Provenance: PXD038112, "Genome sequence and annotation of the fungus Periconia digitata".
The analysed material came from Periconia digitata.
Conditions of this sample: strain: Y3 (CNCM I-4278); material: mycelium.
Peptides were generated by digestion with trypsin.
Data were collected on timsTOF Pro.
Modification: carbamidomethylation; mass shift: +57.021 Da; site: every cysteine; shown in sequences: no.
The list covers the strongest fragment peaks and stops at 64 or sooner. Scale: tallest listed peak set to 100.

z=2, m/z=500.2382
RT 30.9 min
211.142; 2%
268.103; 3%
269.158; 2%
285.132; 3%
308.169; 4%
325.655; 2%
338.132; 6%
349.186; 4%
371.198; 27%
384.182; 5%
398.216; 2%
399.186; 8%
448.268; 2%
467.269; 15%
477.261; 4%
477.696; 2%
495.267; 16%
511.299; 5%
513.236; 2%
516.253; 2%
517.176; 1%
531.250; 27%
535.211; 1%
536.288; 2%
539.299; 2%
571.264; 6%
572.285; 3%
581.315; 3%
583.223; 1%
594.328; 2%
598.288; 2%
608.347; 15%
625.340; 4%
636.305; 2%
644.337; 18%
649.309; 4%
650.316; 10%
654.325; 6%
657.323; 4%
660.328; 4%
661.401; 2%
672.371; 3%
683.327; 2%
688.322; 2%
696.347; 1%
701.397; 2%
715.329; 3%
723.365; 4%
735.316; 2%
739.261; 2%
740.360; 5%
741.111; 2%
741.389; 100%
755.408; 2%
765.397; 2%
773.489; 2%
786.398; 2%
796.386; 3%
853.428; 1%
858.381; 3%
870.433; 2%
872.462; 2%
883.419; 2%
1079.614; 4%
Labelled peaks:
mz,ion
384.18,y3
531.25,y4
644.34,y5
741.39,y6
371.20,y6^2
870.43,y7
338.13,b3-H2O
598.29,b5-H2O
211.14,internal PL
285.13,internal FH
398.22,internal LFH
495.27,internal PLFH
511.30,internal LFHI
Candidate: EEPLFHID
Chance of being right: 99%
Modifications: none | Molecular formula: C46H66N10O15 | Mass error: -9.1 ppm | Share of listed intensity explained: 56% | Backbone bonds with an ion: 5 of 7 | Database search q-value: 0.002 | From protein: 6-phosphogluconate dehydrogenase 2 (PDIGIT_LOCUS8668, A0A9W4XKS4) | Position in protein: 238-245 | Order not fixed by the main ion series: H6-D8